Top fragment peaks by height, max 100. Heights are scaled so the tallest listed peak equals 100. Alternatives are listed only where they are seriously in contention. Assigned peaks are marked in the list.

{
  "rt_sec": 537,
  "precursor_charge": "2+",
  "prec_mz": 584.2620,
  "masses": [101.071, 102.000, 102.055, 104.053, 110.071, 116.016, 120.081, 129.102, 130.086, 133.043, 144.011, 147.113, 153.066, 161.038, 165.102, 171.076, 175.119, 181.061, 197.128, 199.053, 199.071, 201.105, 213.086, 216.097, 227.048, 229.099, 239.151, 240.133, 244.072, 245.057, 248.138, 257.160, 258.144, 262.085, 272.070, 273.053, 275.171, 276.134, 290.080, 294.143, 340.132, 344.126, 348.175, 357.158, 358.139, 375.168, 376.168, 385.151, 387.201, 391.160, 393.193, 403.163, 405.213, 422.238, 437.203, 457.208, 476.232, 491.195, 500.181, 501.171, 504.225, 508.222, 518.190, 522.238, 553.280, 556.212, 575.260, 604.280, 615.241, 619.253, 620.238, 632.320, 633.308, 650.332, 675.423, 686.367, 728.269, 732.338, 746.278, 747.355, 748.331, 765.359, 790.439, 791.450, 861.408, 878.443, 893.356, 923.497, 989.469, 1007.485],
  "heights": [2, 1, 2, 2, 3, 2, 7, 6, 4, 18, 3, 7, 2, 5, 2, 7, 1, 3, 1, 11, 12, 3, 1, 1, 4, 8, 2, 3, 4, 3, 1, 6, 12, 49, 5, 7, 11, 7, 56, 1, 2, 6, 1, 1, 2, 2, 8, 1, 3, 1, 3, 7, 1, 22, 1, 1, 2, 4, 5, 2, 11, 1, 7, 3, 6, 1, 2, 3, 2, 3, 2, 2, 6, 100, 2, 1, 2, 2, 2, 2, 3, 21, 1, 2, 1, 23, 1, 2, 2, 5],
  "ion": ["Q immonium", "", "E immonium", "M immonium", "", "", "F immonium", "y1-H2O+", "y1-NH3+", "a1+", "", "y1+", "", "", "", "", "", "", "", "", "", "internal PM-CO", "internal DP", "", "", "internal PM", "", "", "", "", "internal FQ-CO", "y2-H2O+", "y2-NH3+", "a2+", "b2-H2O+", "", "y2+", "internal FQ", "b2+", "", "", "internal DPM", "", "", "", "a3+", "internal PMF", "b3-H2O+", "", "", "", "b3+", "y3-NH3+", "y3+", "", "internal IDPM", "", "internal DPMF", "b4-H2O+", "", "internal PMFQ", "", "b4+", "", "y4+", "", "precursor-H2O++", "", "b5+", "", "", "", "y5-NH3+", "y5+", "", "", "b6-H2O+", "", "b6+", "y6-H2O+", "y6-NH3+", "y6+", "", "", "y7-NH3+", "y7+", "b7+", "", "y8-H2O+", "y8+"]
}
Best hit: C[+57.0215]EIDPMFQK
Confidence: high
Modified residues: carbamidomethylation on C1
Backbone bonds with an ion: 8 of 8
Order not shown by the fragments: none

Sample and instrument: enzyme=trypsin. MS instrument: Orbitrap Fusion Lumos.